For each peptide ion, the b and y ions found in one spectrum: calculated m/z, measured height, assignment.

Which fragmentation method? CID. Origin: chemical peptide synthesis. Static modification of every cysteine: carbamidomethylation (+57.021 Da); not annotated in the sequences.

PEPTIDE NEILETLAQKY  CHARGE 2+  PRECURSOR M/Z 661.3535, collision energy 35
(244.093, 28%) [b2+]
(310.176, 45%) [y2+]
(311.682, 8%) [y5++]
(357.177, 82%) [b3+]
(438.235, 16%) [y3+]
(470.261, 29%) [b4+]
(509.272, 50%) [y4+]
(539.811, 6%) [y9++]
(570.817, 100%) [b10++]
(599.304, 65%) [b5+]
(604.332, 4%) [y10++]
(622.356, 20%) [y5+]
(700.351, 22%) [b6+]
(723.404, 32%) [y6+]
(813.435, 40%) [b7+]
(852.446, 53%) [y7+]
(884.472, 32%) [b8+]
(965.530, 84%) [y8+]
(1012.531, 86%) [b9+]
(1078.614, 42%) [y9+]
(1140.626, 38%) [b10+]

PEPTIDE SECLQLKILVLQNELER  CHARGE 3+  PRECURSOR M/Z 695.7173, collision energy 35
(217.082, 1%) [b2+]
(273.648, 1%) [y4++]
(304.162, 18%) [y2+]
(330.669, 1%) [y5++]
(377.113, 5%) [b3+]
(394.698, 10%) [y6++]
(417.246, 19%) [y3+]
(430.221, 4%) [b7++]
(451.241, 29%) [y7++]
(486.763, 9%) [b8++]
(490.197, 7%) [b4+]
(500.775, 20%) [y8++]
(543.305, 31%) [b9++]
(546.288, 25%) [y4+]
(557.317, 9%) [y9++]
(592.839, 65%) [b10++]
(613.859, 7%) [y10++]
(618.255, 16%) [b5+]
(649.381, 75%) [b11++]
(660.331, 100%) [y5+]
(677.906, 58%) [y11++]
(713.410, 35%) [b12++]
(731.339, 19%) [b6+]
(734.448, 9%) [y12++]
(770.432, 28%) [b13++]
(788.390, 84%) [y6+]
(798.478, 23%) [y13++]
(834.953, 18%) [b14++]
(855.020, 14%) [y14++]
(859.434, 8%) [b7+]
(891.495, 28%) [b15++]
(901.474, 50%) [y7+]
(935.035, 34%) [y15++]
(956.016, 22%) [b16++]
(972.518, 17%) [b8+]
(999.556, 4%) [y16++]
(1000.542, 26%) [y8+]
(1085.602, 18%) [b9+]
(1113.626, 4%) [y9+]
(1184.671, 31%) [b10+]
(1297.755, 6%) [b11+]

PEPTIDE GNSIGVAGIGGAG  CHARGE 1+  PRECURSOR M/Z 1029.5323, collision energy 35
(374.203, 1%) [y5+]
(431.225, 8%) [y6+]
(502.262, 34%) [y7+]
(528.278, 2%) [b6+]
(599.315, 6%) [b7+]
(601.330, 6%) [y8+]
(656.336, 4%) [b8+]
(658.352, 38%) [y9+]
(769.420, 51%) [b9+]
(771.436, 11%) [y10+]
(826.442, 23%) [b10+]
(858.468, 16%) [y11+]
(883.463, 23%) [b11+]
(954.500, 100%) [b12+]
(972.511, 3%) [y12+]

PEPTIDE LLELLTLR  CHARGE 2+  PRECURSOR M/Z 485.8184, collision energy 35
(175.119, 3%) [y1+]
(227.175, 31%) [b2+]
(288.203, 9%) [y2+]
(356.218, 18%) [b3+]
(372.734, 4%) [y6++]
(389.251, 31%) [y3+]
(429.276, 4%) [y7++]
(469.302, 18%) [b4+]
(502.335, 32%) [y4+]
(582.386, 18%) [b5+]
(615.419, 28%) [y5+]
(683.434, 5%) [b6+]
(744.461, 100%) [y6+]
(796.518, 2%) [b7+]
(857.545, 4%) [y7+]

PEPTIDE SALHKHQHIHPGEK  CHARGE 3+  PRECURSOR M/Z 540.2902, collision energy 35
(159.076, 2%) [b2+]
(205.113, 1%) [b4++]
(215.618, 1%) [y4++]
(272.160, 4%) [b3+]
(276.155, 3%) [y2+]
(284.148, 11%) [y5++]
(333.177, 10%) [y3+]
(401.720, 7%) [b7++]
(409.219, 40%) [b4+]
(430.230, 72%) [y4+]
(470.249, 27%) [b8++]
(473.249, 12%) [y8++]
(526.791, 47%) [b9++]
(567.289, 26%) [y5+]
(595.320, 65%) [b10++]
(605.826, 46%) [y10++]
(643.847, 8%) [b11++]
(672.358, 10%) [b12++]
(674.373, 100%) [b6+]
(680.373, 25%) [y6+]
(730.897, 25%) [y12++]
(736.879, 84%) [b13++]
(766.416, 3%) [y13++]
(802.432, 8%) [b7+]
(817.432, 18%) [y7+]
(939.491, 2%) [b8+]
(945.490, 3%) [y8+]
(1052.575, 2%) [b9+]
(1082.549, 6%) [y9+]
(1189.634, 1%) [b10+]

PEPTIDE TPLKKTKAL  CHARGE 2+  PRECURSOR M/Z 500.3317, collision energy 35
(199.108, 10%) [b2+]
(203.139, 14%) [y2+]
(312.192, 10%) [b3+]
(331.234, 14%) [y3+]
(344.739, 14%) [y6++]
(399.266, 100%) [b7++]
(401.281, 52%) [y7++]
(432.282, 10%) [y4+]
(434.784, 81%) [b8++]
(440.287, 10%) [b4+]
(449.808, 100%) [y8++]
(560.377, 38%) [y5+]
(688.472, 29%) [y6+]
(797.524, 5%) [b7+]
(801.556, 10%) [y7+]
(868.561, 10%) [b8+]

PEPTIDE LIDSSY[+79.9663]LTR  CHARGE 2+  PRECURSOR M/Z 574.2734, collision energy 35
(175.119, 1%) [y1+]
(227.175, 17%) [b2+]
(276.167, 4%) [y2+]
(342.202, 11%) [b3+]
(389.251, 3%) [y3+]
(403.676, 1%) [y6++]
(429.234, 3%) [b4+]
(461.189, 6%) [y7++]
(516.266, 2%) [b5+]
(517.731, 6%) [y8++]
(632.280, 10%) [y4+]
(719.312, 10%) [y5+]
(759.296, 1%) [b6+]
(806.344, 20%) [y6+]
(872.380, 3%) [b7+]
(921.371, 100%) [y7+]
(973.428, 2%) [b8+]
(1034.455, 1%) [y8+]

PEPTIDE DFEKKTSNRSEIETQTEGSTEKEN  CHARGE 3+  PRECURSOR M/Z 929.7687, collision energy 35
(263.103, 3%) [b2+]
(390.198, 9%) [y3+]
(392.145, 11%) [b3+]
(519.241, 3%) [y4+]
(553.783, 11%) [b9++]
(561.749, 3%) [y10++]
(620.289, 9%) [y5+]
(648.335, 14%) [b5+]
(661.820, 29%) [b11++]
(676.794, 3%) [y12++]
(707.321, 11%) [y6+]
(718.362, 29%) [b12++]
(733.336, 3%) [y13++]
(749.383, 11%) [b6+]
(764.342, 23%) [y7+]
(782.884, 51%) [b13++]
(797.858, 9%) [y14++]
(833.408, 26%) [b14++]
(841.374, 17%) [y15++]
(893.385, 26%) [y8+]
(897.437, 89%) [b15++]
(919.424, 26%) [y16++]
(947.961, 20%) [b16++]
(976.446, 6%) [y17++]
(994.432, 23%) [y9+]
(1012.482, 66%) [b17++]
(1019.962, 11%) [y18++]
(1040.993, 23%) [b18++]
(1070.485, 43%) [y19++]
(1084.509, 20%) [b19++]
(1122.491, 3%) [y10+]
(1135.033, 74%) [b20++]
(1198.580, 20%) [y21++]
(1199.554, 100%) [b21++]
(1223.539, 20%) [y11+]
(1263.102, 6%) [y22++]
(1263.601, 49%) [b22++]
(1322.634, 3%) [b11+]
(1328.123, 9%) [b23++]
(1352.581, 14%) [y12+]
(1465.665, 6%) [y13+]

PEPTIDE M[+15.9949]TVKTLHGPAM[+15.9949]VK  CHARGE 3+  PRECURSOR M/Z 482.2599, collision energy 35
(249.090, 14%) [b2+]
(281.157, 5%) [y5++]
(309.668, 7%) [y6++]
(345.696, 5%) [b6++]
(348.159, 10%) [b3+]
(378.197, 31%) [y7++]
(393.217, 2%) [y3+]
(414.226, 33%) [b7++]
(434.739, 10%) [y8++]
(442.737, 24%) [b8++]
(464.254, 31%) [y4+]
(476.254, 21%) [b4+]
(485.263, 5%) [y9++]
(526.781, 5%) [b10++]
(549.310, 19%) [y10++]
(561.307, 40%) [y5+]
(577.301, 5%) [b5+]
(598.845, 36%) [y11++]
(600.299, 17%) [b11++]
(618.328, 100%) [y6+]
(649.368, 26%) [y12++]
(690.385, 12%) [b6+]
(755.387, 5%) [y7+]
(827.444, 2%) [b7+]

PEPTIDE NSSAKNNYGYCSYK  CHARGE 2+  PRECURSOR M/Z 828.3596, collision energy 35
(310.176, 5%) [y2+]
(360.151, 5%) [b4+]
(397.208, 11%) [y3+]
(488.246, 6%) [b5+]
(550.244, 2%) [b10++]
(557.239, 29%) [y4+]
(584.740, 8%) [y9++]
(602.289, 11%) [b6+]
(648.788, 18%) [y10++]
(684.306, 26%) [y11++]
(716.332, 12%) [b7+]
(720.302, 17%) [y5+]
(727.822, 38%) [y12++]
(755.307, 5%) [b13++]
(771.338, 22%) [y13++]
(777.324, 58%) [y6+]
(879.396, 11%) [b8+]
(936.417, 6%) [b9+]
(940.387, 32%) [y7+]
(1054.430, 43%) [y8+]
(1099.480, 14%) [b10+]
(1168.473, 100%) [y9+]
(1259.511, 5%) [b11+]
(1296.568, 25%) [y10+]
(1346.543, 6%) [b12+]
(1367.605, 14%) [y11+]
(1454.637, 5%) [y12+]
(1509.606, 8%) [b13+]

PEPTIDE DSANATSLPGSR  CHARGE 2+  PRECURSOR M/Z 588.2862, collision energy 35
(175.119, 3%) [y1+]
(274.103, 2%) [b3+]
(319.172, 2%) [y3+]
(388.146, 7%) [b4+]
(394.717, 2%) [y8++]
(416.225, 100%) [y4+]
(451.738, 4%) [y9++]
(459.183, 26%) [b5+]
(487.257, 12%) [y10++]
(529.309, 27%) [y5+]
(530.773, 10%) [y11++]
(560.231, 32%) [b6+]
(616.341, 33%) [y6+]
(647.263, 7%) [b7+]
(717.389, 49%) [y7+]
(760.347, 39%) [b8+]
(788.426, 16%) [y8+]
(902.469, 10%) [y9+]
(914.421, 1%) [b10+]
(973.506, 2%) [y10+]
(1001.453, 3%) [b11+]

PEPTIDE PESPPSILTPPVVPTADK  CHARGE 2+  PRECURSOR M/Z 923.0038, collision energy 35
(333.177, 1%) [y3+]
(411.187, 1%) [b4+]
(434.225, 1%) [y4+]
(508.240, 4%) [b5+]
(512.787, 4%) [y10++]
(531.277, 29%) [y5+]
(595.272, 6%) [b6+]
(630.346, 9%) [y6+]
(708.356, 13%) [b7+]
(729.414, 2%) [y7+]
(766.440, 100%) [y15++]
(809.956, 20%) [y16++]
(821.440, 15%) [b8+]
(826.467, 5%) [y8+]
(874.477, 1%) [y17++]
(1024.567, 32%) [y10+]
(1137.651, 37%) [y11+]
(1215.662, 5%) [b12+]
(1250.735, 5%) [y12+]
(1314.730, 19%) [b13+]
(1337.767, 4%) [y13+]
(1434.820, 8%) [y14+]
(1531.873, 4%) [y15+]
(1618.905, 2%) [y16+]
(1698.895, 2%) [b17+]